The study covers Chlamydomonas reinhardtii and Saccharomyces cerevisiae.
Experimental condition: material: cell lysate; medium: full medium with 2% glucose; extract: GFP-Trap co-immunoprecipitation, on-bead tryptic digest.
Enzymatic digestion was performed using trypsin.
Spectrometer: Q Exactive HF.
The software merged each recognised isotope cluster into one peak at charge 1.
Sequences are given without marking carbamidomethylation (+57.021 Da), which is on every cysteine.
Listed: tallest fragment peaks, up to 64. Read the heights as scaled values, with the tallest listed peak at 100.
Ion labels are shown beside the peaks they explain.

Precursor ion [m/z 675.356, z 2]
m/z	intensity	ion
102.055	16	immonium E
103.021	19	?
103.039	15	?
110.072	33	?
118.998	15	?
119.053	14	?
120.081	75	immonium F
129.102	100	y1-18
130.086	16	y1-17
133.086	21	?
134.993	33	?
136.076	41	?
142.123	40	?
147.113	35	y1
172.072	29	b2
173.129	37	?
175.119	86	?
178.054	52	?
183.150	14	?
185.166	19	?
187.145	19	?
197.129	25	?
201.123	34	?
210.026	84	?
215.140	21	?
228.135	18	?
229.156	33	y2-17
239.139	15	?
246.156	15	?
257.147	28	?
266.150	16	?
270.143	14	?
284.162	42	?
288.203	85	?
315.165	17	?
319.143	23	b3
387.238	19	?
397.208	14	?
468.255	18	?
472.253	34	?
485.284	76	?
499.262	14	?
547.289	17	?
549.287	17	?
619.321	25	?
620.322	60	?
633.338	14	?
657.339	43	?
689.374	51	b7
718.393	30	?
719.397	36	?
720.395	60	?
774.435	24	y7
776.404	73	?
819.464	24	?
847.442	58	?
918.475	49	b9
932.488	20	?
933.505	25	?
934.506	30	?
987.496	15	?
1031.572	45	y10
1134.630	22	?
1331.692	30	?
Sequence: NGFSGLIQTGEVK, probability 99%
Elemental formula: C59H96N16O20
Monoisotopic mass: 1348.6987 Da
Backbone bonds with an ion: 6 of 12
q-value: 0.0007
Protein match: ATP-dependent 6-phosphofructokinase subunit alpha (PFK1, P16861)
Position in protein: 631-643
Precursor neutral mass: 1348.697 Da
Peptide ends: one end was not made by the enzyme
Residues whose order the peaks leave open: N1-G2, S4-L6, Q8-T9, G10-V12